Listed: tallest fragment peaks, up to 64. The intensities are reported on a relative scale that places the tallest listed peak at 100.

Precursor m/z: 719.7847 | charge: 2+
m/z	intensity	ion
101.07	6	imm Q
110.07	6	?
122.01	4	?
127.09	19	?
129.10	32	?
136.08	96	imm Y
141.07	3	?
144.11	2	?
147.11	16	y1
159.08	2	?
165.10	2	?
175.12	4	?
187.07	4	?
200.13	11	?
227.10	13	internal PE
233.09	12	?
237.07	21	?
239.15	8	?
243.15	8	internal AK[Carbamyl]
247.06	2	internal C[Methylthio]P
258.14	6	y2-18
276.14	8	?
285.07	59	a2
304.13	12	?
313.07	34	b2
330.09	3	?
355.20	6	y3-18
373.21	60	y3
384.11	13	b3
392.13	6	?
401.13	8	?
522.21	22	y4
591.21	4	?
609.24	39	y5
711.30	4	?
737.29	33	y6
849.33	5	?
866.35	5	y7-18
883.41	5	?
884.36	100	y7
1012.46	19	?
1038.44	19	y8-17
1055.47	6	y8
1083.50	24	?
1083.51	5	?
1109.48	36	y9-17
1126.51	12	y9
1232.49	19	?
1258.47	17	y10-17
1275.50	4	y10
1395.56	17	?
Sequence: YC[Methylthio]AK[Carbamyl]FQSC[Methylthio]PEK (confidence 0.90)
PTMs: methylthio (MMTS) blocking on C2, carbamylation on K4 and methylthio (MMTS) blocking on C8; Chemical formula: C60H91N15O18S4; Monoisotopic mass: 1437.5549 Da; Explained intensity: 70%; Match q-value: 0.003; Order taken from the database: P9-E10

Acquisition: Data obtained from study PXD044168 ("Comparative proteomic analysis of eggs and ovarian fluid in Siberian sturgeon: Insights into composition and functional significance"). The sample was taken from Acipenser baerii. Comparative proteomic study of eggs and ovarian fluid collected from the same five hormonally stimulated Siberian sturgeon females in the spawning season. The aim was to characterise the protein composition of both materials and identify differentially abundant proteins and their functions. Egg proteins extracted in urea/CHAPS lysis buffer; FASP digestion with TCEP/MMTS and trypsin; Evosep One 88 min gradient on C18 AQ column; Orbitrap Exploris 480 data-dependent acquisition, top 40, HCD NCE 30%. Protease: trypsin. The instrument used was Orbitrap Exploris 480.